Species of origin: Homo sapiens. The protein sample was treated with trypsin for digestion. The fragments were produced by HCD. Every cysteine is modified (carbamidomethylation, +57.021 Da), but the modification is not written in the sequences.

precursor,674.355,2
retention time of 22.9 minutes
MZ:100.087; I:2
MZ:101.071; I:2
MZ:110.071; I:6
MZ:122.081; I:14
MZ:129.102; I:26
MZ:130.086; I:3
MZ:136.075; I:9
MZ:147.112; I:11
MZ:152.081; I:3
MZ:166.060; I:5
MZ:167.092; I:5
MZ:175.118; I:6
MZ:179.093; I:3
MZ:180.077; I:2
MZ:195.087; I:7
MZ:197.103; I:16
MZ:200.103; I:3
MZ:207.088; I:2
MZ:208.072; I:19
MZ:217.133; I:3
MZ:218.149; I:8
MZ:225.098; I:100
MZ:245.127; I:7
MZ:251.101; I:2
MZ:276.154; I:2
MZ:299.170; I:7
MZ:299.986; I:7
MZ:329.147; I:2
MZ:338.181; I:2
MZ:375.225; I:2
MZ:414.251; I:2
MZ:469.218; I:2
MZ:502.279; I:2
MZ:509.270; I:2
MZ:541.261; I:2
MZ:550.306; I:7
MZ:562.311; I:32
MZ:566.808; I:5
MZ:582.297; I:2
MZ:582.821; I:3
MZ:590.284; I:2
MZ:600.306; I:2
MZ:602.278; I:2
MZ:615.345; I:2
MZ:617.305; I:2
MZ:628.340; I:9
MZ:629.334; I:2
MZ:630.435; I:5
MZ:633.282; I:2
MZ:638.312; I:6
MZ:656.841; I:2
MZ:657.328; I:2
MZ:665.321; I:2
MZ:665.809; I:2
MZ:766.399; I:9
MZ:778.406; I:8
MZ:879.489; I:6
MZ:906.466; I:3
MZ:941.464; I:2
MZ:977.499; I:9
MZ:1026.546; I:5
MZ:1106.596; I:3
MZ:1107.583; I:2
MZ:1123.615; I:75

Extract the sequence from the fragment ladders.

Precursor m/z = 674.355, charge = 2+, neutral mass = 1346.695 Da.

y series, read from the C-terminus, starting from water plus a proton (19.018):
y1 147.112: +128.094 = K
y2 218.149: +71.037 = A
y4 509.270: +291.121 = a gap consistent with Q + Y
y5 638.312: +129.042 = E
y6 766.399: +128.087 = K
y7 879.489: +113.090 = L/I
y8 1026.546: +147.057 = F
y9 1123.615: +97.069 = P
From the final y ion to the whole peptide (MH+): 224.09 = a gap consistent with H + S

Reading the b ions from the N-terminus, with a proton (1.007) as the start:
b2 225.098: +224.091 = a gap consistent with H + S
b4 469.218: +244.120 = a gap consistent with F + P, or L/I + M
b5 582.297: +113.079 = L/I

Sequence with mass gaps: <224.091>PFLKE<291.121>AK. Read L as L or I.

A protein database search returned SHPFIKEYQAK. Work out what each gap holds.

224.091 = SH (calculated 224.091)
291.121 = YQ (calculated 291.122)
The peptide's calculated mass is 1346.698 Da.

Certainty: confident, 99%
Ions assigned:
b2	225.098
y9	1123.615
y9++	562.311
y1-H2O	129.102
a2	197.103
y1	147.112
immonium Y	136.075
y6	766.399
int. PFIKEY	778.406
y2	218.149
int. PF	245.127
y5	638.312
y7	879.489
immonium H	110.071
y8	1026.546
int. PF-CO	217.133
y9-NH3	1106.596
y1-NH3	130.086
int. QA	200.103
y4	509.270
immonium Q	101.071
b4	469.218
int. PFIKE	615.345
b5	582.297
b2-H2O	207.088